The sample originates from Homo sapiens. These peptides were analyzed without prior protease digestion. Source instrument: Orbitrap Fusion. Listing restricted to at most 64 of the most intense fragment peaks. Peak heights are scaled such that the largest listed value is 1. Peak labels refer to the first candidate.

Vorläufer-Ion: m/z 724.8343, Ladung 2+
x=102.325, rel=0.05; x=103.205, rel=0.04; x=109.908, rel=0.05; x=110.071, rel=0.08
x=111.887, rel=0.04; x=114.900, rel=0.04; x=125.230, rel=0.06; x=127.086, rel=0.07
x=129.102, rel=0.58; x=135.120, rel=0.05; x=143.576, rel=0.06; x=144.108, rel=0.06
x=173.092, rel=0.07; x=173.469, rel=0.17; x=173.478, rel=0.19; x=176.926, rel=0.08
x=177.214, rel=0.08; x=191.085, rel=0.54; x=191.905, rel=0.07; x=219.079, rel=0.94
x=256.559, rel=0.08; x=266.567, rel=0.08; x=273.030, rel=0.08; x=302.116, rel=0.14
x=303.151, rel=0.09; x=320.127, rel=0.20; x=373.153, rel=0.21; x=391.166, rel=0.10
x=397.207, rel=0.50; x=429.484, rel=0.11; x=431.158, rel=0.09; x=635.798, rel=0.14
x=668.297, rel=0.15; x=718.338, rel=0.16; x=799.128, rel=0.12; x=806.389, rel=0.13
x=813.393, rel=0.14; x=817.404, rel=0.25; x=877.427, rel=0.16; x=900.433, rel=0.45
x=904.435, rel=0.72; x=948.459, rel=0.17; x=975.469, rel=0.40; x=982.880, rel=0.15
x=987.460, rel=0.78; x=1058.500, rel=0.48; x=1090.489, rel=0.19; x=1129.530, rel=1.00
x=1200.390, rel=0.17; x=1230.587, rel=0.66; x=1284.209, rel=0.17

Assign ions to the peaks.
397.207 [y3+ +KSY], 813.393 [y7+], 900.433 [y8+ +S], 987.460 [y9+ +S], 1058.500 [y10+ +A], 1129.530 [y11+ +A], 1230.587 [y12+ +T], 219.079 [b2+ +M[Oxidation]A], 320.127 [b3+ +T], 391.166 [b4+ +A], 302.116 [b3-H2O+], 373.153 [b4-H2O+], 191.085 [a2+], 173.092 [internal AT]

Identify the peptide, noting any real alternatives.
  M[Oxidation]ATAASSSSLEKSY (99%)
Likely co-fragmented peptide: GGPM[Oxidation]DASVEEEGVR/2 at m/z 724.82, with 718.338 [y6+], 817.404 [y7+], 904.435 [y8+], 975.469 [y9+]